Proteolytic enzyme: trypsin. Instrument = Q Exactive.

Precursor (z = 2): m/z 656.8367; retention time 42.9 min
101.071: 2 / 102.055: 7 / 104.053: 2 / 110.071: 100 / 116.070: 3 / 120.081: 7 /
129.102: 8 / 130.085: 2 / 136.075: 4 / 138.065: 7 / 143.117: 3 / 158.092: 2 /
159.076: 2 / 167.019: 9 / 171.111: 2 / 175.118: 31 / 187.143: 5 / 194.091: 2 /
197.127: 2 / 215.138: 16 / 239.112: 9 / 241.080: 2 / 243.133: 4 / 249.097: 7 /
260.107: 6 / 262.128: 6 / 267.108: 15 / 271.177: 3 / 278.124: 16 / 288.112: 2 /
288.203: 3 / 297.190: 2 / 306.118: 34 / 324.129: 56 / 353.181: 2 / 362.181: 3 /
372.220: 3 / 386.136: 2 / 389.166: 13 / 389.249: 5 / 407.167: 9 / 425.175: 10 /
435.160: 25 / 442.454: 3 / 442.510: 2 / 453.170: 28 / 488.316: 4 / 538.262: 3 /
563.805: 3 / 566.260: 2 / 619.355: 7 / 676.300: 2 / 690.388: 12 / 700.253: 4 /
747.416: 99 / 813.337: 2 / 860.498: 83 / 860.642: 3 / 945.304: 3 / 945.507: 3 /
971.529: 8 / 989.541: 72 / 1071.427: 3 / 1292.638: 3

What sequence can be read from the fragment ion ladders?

Neutral mass 1311.659 Da (precursor m/z 656.8367, 2+).

y ladder from the C-terminus, baseline water + proton = 19.018:
y1 175.118: +156.100 = R
y2 288.203: +113.085 = L/I
y3 389.249: +101.046 = T
y4 488.316: +99.067 = V
y5 619.355: +131.039 = M
y6 690.388: +71.033 = A
y7 747.416: +57.028 = G
y8 860.498: +113.082 = L/I
y9 989.541: +129.043 = E
Subtract the last y ion from the whole peptide (MH+): 323.13 = a mass that would fit H + W

Beginning at a proton (1.007), read the b ions from the N-terminus:
b ion 324.129: +323.122 = a mass that would fit H + W
b ion 453.170: +129.041 = E
b ion 566.260: +113.090 = L/I

Putting the steps together: {323.122}ELGAMVTLR. This is not a full sequence. I and L are not distinguished.

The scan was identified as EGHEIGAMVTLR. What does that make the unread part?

EGH accounts for the 323.122 gap (calc. 323.123).
Its calculated mass is 1311.661 Da, and the precursor gives 1311.659.

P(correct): 0.99
Ion assignments: a1+ at 102.055, imm(M) at 104.053, imm(H) at 110.071, IG-CO internal at 143.117, y1-NH3+ at 158.092, a2+ at 159.076, IG internal at 171.111, y1+ at 175.118, TL-CO internal at 187.143, TL-H2O internal at 197.127, TL internal at 215.138, HE-CO internal at 239.112, EI internal at 243.133, HE-H2O internal at 249.097, GAM internal at 260.107, HE internal at 267.108, y2-NH3+ at 271.177, y2+ at 288.203, b3-H2O+ at 306.118, b3+ at 324.129, y3-NH3+ at 372.220, y3+ at 389.249, a4+ at 425.175, b4-H2O+ at 435.160, b4+ at 453.170, y4+ at 488.316, a5+ at 538.262, y10++ at 563.805, b5+ at 566.260, y5+ at 619.355, b7-H2O+ at 676.300, y6+ at 690.388, y7+ at 747.416, y8+ at 860.498, y9-H2O+ at 971.529, y9+ at 989.541